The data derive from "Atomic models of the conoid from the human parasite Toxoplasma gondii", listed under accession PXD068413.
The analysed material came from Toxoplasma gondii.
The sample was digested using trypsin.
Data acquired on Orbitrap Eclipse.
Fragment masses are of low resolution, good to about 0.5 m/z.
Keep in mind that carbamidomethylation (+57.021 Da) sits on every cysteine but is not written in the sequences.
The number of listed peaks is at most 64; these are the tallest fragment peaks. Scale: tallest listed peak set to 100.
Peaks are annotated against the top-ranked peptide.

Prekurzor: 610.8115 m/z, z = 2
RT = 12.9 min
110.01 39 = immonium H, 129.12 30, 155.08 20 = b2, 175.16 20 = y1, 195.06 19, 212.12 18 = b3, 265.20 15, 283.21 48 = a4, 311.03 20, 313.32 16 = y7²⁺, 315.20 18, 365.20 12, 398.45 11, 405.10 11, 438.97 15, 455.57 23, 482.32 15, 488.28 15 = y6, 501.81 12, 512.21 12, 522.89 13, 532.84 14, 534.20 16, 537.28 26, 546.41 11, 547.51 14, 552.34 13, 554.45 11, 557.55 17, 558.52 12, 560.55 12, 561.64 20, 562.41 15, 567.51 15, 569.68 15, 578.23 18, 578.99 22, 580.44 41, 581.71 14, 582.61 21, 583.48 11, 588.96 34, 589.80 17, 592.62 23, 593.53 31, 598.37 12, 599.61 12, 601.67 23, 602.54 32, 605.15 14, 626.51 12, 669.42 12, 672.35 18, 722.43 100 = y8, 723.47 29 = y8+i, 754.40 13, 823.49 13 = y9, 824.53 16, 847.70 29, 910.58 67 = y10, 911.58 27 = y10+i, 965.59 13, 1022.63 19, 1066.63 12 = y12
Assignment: GPGVSTPHGGGAAR
Confidence: 0.99
Next best: nothing close
Elemental formula: C50H81N19O17; Mass error: +2.2 ppm; Intensity explained: 32%; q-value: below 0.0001; Measured neutral mass: 1219.608 Da